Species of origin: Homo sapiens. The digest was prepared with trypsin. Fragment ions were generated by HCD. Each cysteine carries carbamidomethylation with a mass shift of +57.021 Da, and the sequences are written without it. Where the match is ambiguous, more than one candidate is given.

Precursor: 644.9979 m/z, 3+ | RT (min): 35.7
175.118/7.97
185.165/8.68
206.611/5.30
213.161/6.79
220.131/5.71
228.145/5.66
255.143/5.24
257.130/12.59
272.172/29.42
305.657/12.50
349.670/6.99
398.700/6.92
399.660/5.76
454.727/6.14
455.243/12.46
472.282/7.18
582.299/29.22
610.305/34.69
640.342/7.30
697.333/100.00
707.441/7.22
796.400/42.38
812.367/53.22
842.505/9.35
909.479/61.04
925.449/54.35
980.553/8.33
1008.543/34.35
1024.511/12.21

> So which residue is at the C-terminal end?
That is arginine (R).

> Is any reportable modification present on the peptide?
No modifications to list.

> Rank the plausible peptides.
- ARPQDEVLVIDSPHNSR (firm, 99%)

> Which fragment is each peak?
175.118 -> y1, 185.165 -> VL-CO internal, 213.161 -> VL internal, 228.145 -> b2, 257.130 -> y4++, 305.657 -> y5++, 398.700 -> b7++, 455.243 -> b8++, 610.305 -> y5, 697.333 -> b6, 796.400 -> b7, 812.367 -> y7, 909.479 -> b8, 925.449 -> y8, 980.553 -> a9, 1008.543 -> b9, 1024.511 -> y9

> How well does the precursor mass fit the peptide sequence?
Calc. m/z 645.0011, error -4.9 ppm.

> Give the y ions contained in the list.
y1, y4, y5, y7, y8 and y9.

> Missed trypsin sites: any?
It has none.

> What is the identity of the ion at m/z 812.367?
Assignment for m/z 812.367: y7, i.e. the last 7 residues (DSPHNSR), charge 1+.